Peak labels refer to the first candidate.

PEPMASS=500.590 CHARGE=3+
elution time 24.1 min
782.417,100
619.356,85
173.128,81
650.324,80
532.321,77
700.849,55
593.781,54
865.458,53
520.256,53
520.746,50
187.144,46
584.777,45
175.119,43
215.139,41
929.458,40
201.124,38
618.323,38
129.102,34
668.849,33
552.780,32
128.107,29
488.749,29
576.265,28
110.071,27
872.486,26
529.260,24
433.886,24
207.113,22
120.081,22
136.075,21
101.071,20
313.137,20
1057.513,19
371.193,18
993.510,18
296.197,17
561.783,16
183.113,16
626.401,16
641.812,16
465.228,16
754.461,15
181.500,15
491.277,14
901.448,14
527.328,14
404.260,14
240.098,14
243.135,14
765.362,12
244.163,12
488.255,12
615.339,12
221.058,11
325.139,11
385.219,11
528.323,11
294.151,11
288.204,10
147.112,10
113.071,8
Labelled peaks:
175.119,y1
404.260,y3
532.321,y5
619.356,y6
782.417,y7
929.458,y8
465.228,y8++
1057.513,y9
529.260,y9++
593.781,y10++
650.324,y11++
433.886,y11+++
700.849,y12++
201.124,b2
865.458,y8-CH4SO
993.510,y9-CH4SO
520.256,y9-H2O++
520.746,y9-NH3++
561.783,y10-CH4SO++
584.777,y10-H2O++
618.323,y11-CH4SO++
641.812,y11-NH3++
668.849,y12-CH4SO++
183.113,b2-H2O
296.197,b3-H2O
173.128,a2
187.144,internal TL-CO
215.139,internal TL
243.135,internal LE
371.193,internal LEQ
101.071,Imm-Q
136.075,Imm-Y
Rank 1: VTLEQM[+15.9949]YSGATKR - confident
Modifications: oxidation on M6
Formula: C63H106N18O22S
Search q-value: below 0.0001
Source protein: DnaJ family chaperone, putative (TGME49_311240, A0A125YKU4)
Position in protein: 135-147
Taxon: Toxoplasma gondii
Order taken from the database: G9-A10, T11-K12

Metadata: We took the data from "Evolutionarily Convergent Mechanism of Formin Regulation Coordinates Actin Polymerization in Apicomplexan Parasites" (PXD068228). Organism(s): Toxoplasma gondii ME49. Recorded for this sample: strain: ME49; extract: in-gel tryptic digest. Enzyme: trypsin. Analysis was carried out on Orbitrap Eclipse.